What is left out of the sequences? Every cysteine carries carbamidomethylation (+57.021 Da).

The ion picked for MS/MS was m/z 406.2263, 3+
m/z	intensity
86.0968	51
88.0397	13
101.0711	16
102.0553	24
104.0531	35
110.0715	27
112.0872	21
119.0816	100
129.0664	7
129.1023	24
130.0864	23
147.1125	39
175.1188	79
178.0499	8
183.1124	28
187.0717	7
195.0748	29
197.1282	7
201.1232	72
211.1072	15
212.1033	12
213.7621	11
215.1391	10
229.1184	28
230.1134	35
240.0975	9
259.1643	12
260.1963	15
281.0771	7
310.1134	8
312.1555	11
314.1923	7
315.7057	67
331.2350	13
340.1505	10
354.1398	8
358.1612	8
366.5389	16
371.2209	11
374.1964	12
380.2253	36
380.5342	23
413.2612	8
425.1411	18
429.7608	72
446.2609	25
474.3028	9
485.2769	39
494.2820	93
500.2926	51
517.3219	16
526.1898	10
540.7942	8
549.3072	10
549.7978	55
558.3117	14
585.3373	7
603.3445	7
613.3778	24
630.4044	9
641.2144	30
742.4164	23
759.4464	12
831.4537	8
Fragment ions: 86.0968 imm L/I; 101.0711 imm Q; 102.0553 imm E; 112.0872 imm R-NH3; 175.1188 y1; 183.1124 int LS-H2O; 201.1232 int LS; 211.1072 int EV-H2O; 212.1033 b2-H2O; 229.1184 int EV; 230.1134 b2; 259.1643 y4^2; 314.1923 y2-NH3; 315.7057 y5^2; 340.1505 int EVE-H2O; 358.1612 int EVE; 371.2209 y6-H2O^2; 380.2253 y6^2; 413.2612 y3-NH3; 429.7608 y7^2; 485.2769 y8-H2O^2; 494.2820 y8^2; 500.2926 y4-NH3; 517.3219 y4; 549.3072 y9-H2O^2; 549.7978 y9-NH3^2; 558.3117 y9^2; 613.3778 y5-NH3; 630.4044 y5; 742.4164 y6-NH3; 759.4464 y6
Ranking:
1. TQEVELSVRR, probability 0.50
2. TQEVEISVRR, probability 0.50
These differ only by I and L, which have the same mass.

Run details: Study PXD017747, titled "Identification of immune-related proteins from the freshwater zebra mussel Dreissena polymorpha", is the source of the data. Species: Dreissena polymorpha. Proteolytic enzyme: trypsin. Acquisition instrument: Q Exactive HF.